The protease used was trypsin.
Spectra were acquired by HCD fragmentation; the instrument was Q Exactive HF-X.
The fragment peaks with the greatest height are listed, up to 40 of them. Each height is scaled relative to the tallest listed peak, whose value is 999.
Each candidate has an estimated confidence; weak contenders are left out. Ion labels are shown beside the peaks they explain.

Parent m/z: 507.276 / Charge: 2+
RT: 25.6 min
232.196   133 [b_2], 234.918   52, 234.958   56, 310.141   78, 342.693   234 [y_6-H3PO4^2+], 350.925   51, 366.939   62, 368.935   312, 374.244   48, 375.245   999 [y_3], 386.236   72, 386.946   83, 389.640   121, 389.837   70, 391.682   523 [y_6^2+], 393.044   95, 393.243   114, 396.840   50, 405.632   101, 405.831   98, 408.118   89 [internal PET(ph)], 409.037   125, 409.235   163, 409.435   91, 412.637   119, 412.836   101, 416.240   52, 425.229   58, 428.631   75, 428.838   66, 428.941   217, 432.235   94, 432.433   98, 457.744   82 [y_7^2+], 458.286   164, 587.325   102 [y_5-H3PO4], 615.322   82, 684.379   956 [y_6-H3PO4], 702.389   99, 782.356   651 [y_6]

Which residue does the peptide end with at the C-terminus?
It is arginine (R).

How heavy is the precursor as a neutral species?
The expression (m/z − 1.00728) × 2 evaluates to 1012.537 Da.

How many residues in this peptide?
8 residues.

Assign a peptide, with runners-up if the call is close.
VK(+4)PET(ph)PPR(+6)
Probability correct: 0.99

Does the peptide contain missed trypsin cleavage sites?
No missed sites.

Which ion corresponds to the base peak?
What appears at m/z 375.245 is y_3, namely the last 3 residues (PPR), charge 1+.